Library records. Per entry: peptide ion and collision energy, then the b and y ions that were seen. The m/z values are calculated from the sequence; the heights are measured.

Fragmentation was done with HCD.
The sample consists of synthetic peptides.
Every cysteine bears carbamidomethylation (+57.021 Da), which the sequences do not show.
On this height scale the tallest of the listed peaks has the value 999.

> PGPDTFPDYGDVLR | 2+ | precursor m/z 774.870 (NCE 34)
#1 155.081 | 93 <b2>
#2 175.119 | 205 <y1>
#3 252.134 | 9 <b3>
#4 288.203 | 38 <y2>
#5 367.161 | 221 <b4>
#6 387.271 | 146 <y3>
#7 467.735 | 33 <y8^2>
#8 468.209 | 10 <b5>
#9 502.298 | 8 <y4>
#10 541.269 | 11 <y9^2>
#11 559.320 | 43 <y5>
#12 615.277 | 41 <b6>
#13 697.833 | 14 <y12^2>
#14 722.383 | 361 <y6>
#15 726.344 | 11 <y13^2>
#16 827.357 | 19 <b8>
#17 837.410 | 61 <y7>
#18 934.463 | 999 <y8>
#19 1081.531 | 214 <y9>
#20 1162.469 | 17 <b11>
#21 1182.579 | 217 <y10>
#22 1261.537 | 9 <b12>
#23 1297.606 | 85 <y11>
#24 1394.659 | 54 <y12>
#25 1451.680 | 93 <y13>

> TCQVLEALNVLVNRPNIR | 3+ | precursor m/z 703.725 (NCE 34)
#1 175.119 | 102 <y1>
#2 262.086 | 259 <b2>
#3 288.203 | 19 <y2>
#4 385.225 | 9 <y6^2>
#5 390.144 | 185 <b3>
#6 434.759 | 10 <y7^2>
#7 489.213 | 69 <b4>
#8 491.301 | 16 <y8^2>
#9 499.299 | 73 <y4>
#10 540.835 | 11 <y9^2>
#11 597.857 | 64 <y10^2>
#12 602.297 | 7 <b5>
#13 654.399 | 118 <y11^2>
#14 655.400 | 17 <y5>
#15 689.917 | 379 <y12^2>
#16 754.439 | 527 <y13^2>
#17 769.443 | 13 <y6>
#18 810.981 | 999 <y14^2>
#19 860.515 | 622 <y15^2>
#20 868.511 | 12 <y7>
#21 924.544 | 639 <y16^2>
#22 981.595 | 19 <y8>
#23 1004.560 | 17 <y17^2>
#24 1080.664 | 10 <y9>
#25 1194.707 | 16 <y10>
#26 1307.791 | 8 <y11>
#27 1507.870 | 7 <y13>

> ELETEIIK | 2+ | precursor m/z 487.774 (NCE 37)
#1 147.113 | 899 <y1>
#2 243.134 | 300 <b2>
#3 260.197 | 999 <y2>
#4 373.281 | 360 <y3>
#5 473.224 | 180 <b4>
#6 502.324 | 150 <y4>
#7 602.267 | 30 <b5>
#8 603.371 | 380 <y5>
#9 732.414 | 280 <y6>
#10 845.498 | 30 <y7>

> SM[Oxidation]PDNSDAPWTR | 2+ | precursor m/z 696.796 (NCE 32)
#1 175.119 | 60 <y1>
#2 235.075 | 210 <b2>
#3 276.167 | 30 <y2>
#4 462.246 | 20 <y3>
#5 559.299 | 270 <y4>
#6 579.762 | 440 <y10^2>
#7 630.336 | 440 <y5>
#8 745.363 | 110 <y6>
#9 832.395 | 130 <y7>
#10 946.438 | 280 <y8>
#11 1061.465 | 180 <y9>
#12 1158.517 | 999 <y10>

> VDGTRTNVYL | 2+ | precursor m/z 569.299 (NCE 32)
#1 132.102 | 180 <y1>
#2 215.103 | 60 <b2>
#3 295.165 | 320 <y2>
#4 372.685 | 80 <b7^2>
#5 422.220 | 30 <b8^2>
#6 503.751 | 20 <b9^2>
#7 529.273 | 30 <b5>
#8 630.321 | 20 <b6>
#9 744.363 | 430 <b7>
#10 765.425 | 30 <y6>
#11 843.432 | 999 <b8>
#12 923.495 | 190 <y8>
#13 1006.495 | 230 <b9>
#14 1038.521 | 150 <y9>

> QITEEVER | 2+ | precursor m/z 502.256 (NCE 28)
#1 175.119 | 110 <y1>
#2 242.150 | 120 <b2>
#3 304.162 | 150 <y2>
#4 343.198 | 20 <b3>
#5 381.685 | 240 <y6^2>
#6 403.230 | 240 <y3>
#7 532.273 | 480 <y4>
#8 661.315 | 320 <y5>
#9 762.363 | 999 <y6>
#10 875.447 | 50 <y7>

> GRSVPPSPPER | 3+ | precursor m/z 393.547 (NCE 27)
#1 175.119 | 170 <y1>
#2 200.619 | 20 <b4^2>
#3 214.130 | 10 <b2>
#4 249.145 | 929 <b5^2>
#5 249.637 | 430 <y4^2>
#6 297.672 | 160 <b6^2>
#7 301.162 | 80 <b3>
#8 304.162 | 10 <y2>
#9 341.188 | 110 <b7^2>
#10 341.680 | 50 <y6^2>
#11 390.206 | 90 <y7^2>
#12 400.230 | 999 <b4>
#13 401.214 | 579 <y3>
#14 438.240 | 30 <b9^2>
#15 439.740 | 20 <y8^2>
#16 483.256 | 390 <y9^2>
#17 497.283 | 80 <b5>
#18 498.267 | 849 <y4>
#19 585.299 | 240 <y5>
#20 681.368 | 170 <b7>
#21 682.352 | 280 <y6>

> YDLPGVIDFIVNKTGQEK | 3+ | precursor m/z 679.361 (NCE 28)
#1 279.098 | 303 <b2>
#2 392.182 | 61 <b3>
#3 461.235 | 20 <y4>
#4 562.283 | 20 <y5>
#5 582.325 | 20 <y10^2>
#6 639.838 | 20 <y11^2>
#7 690.378 | 10 <y6>
#8 696.380 | 71 <y12^2>
#9 745.914 | 20 <y13^2>
#10 774.425 | 141 <y14^2>
#11 804.421 | 50 <y7>
#12 822.951 | 999 <y15^2>
#13 879.493 | 131 <y16^2>
#14 903.489 | 50 <y8>
#15 937.007 | 50 <y17^2>
#16 1016.573 | 30 <y9>
#17 1163.642 | 30 <y10>
#18 1278.669 | 30 <y11>
#19 1391.753 | 20 <y12>

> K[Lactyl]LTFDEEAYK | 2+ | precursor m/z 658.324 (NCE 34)
#1 147.113 | 303 <y1>
#2 310.176 | 150 <y2>
#3 314.207 | 252 <b2>
#4 381.213 | 220 <y3>
#5 415.255 | 188 <b3>
#6 510.256 | 84 <y4>
#7 585.272 | 297 <b9^2>
#8 639.298 | 172 <y5>
#9 754.325 | 173 <y6>
#10 901.394 | 265 <y7>
#11 1002.441 | 999 <y8>
#12 1115.526 | 242 <y9>
#13 1169.536 | 282 <b9>

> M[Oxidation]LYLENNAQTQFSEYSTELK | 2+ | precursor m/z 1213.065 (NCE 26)
#1 147.113 | 80 <y1>
#2 260.197 | 140 <y2>
#3 261.127 | 579 <b2>
#4 389.239 | 100 <y3>
#5 424.190 | 999 <b3>
#6 490.287 | 200 <y4>
#7 537.274 | 240 <b4>
#8 577.319 | 529 <y5>
#9 666.317 | 300 <b5>
#10 740.383 | 390 <y6>
#11 780.360 | 160 <b6>
#12 869.425 | 190 <y7>
#13 894.403 | 130 <b7>
#14 944.932 | 70 <y16^2>
#15 956.457 | 619 <y8>
#16 965.440 | 270 <b8>
#17 1001.474 | 90 <y17^2>
#18 1083.005 | 240 <y18^2>
#19 1093.498 | 130 <b9>
#20 1103.526 | 679 <y9>
#21 1194.546 | 110 <b10>
#22 1231.584 | 450 <y10>
#23 1322.604 | 80 <b11>
#24 1332.632 | 849 <y11>
#25 1460.690 | 609 <y12>
#26 1531.728 | 480 <y13>
#27 1645.770 | 420 <y14>
#28 1759.813 | 589 <y15>
#29 1888.856 | 440 <y16>

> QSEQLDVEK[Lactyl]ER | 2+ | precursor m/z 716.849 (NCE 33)
#1 175.119 | 532 <y1>
#2 216.098 | 404 <b2>
#3 304.162 | 105 <y2>
#4 345.140 | 290 <b3>
#5 473.199 | 63 <b4>
#6 504.278 | 237 <y3>
#7 633.320 | 416 <y4>
#8 732.389 | 484 <y5>
#9 847.416 | 999 <y6>
#10 960.500 | 568 <y7>
#11 1088.558 | 260 <y8>
#12 1217.601 | 300 <y9>
#13 1304.633 | 101 <y10>

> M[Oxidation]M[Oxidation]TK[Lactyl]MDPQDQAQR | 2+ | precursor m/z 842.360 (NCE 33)
#1 175.119 | 999 <y1>
#2 295.078 | 587 <b2>
#3 502.273 | 594 <y4>
#4 957.438 | 740 <y8>
#5 1088.479 | 864 <y9>
#6 1288.595 | 545 <y10>
#7 1389.643 | 499 <y11>

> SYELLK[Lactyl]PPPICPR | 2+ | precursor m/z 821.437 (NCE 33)
#1 175.119 | 443 <y1>
#2 251.103 | 604 <b2>
#3 272.172 | 105 <y2>
#4 380.145 | 999 <b3>
#5 432.202 | 342 <y3>
#6 493.229 | 605 <b4>
#7 545.286 | 32 <y4>
#8 606.313 | 195 <b5>
#9 806.429 | 47 <b6>
#10 836.445 | 132 <y7>
#11 903.482 | 66 <b7>

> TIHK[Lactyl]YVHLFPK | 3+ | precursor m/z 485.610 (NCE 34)
#1 147.113 | 403 <y1>
#2 215.139 | 172 <b2>
#3 244.166 | 999 <y2>
#4 321.192 | 66 <y5^2>
#5 352.198 | 186 <b3>
#6 391.234 | 331 <y3>
#7 452.258 | 77 <y7^2>
#8 476.256 | 513 <b7^2>
#9 504.318 | 115 <y4>
#10 532.798 | 198 <b8^2>
#11 552.314 | 169 <b4>
#12 552.316 | 169 <y8^2>
#13 620.846 | 183 <y9^2>
#14 641.377 | 109 <y5>
#15 715.377 | 136 <b5>
#16 814.446 | 166 <b6>
#17 903.509 | 99 <y7>
#18 1103.625 | 103 <y8>